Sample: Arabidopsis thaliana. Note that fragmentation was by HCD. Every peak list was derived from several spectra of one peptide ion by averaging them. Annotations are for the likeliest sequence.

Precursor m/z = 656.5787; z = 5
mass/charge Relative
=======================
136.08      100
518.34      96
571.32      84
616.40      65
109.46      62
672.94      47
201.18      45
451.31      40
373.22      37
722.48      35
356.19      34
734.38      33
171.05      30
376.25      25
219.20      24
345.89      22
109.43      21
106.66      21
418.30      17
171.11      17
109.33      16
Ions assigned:
m/z 373.22: y3
m/z 571.32: y5
m/z 734.38: y6
m/z 376.25: b1
m/z 518.34: b4²⁺
m/z 616.40: b6²⁺
m/z 672.94: b7²⁺
m/z 722.48: b8²⁺
m/z 356.19: y3-NH3
m/z 171.11: VA internal
m/z 136.08: imm. Y
Hits: {"[iTRAQ8plex]-ALNK[iTRAQ8plex]PVIVASQLLESMIEYPTPTR": "90%"}
Modified residues: an iTRAQ 8-plex tag on the N-terminus and an iTRAQ 8-plex tag on K4
Elemental formula: C134[13C]14H248N36[15N]2O42S
Explained intensity: 66%
Protein: Plastidial pyruvate kinase 1, chloroplastic (PKP1, Q9LIK0)
Location: 393-416
Taxon: Arabidopsis thaliana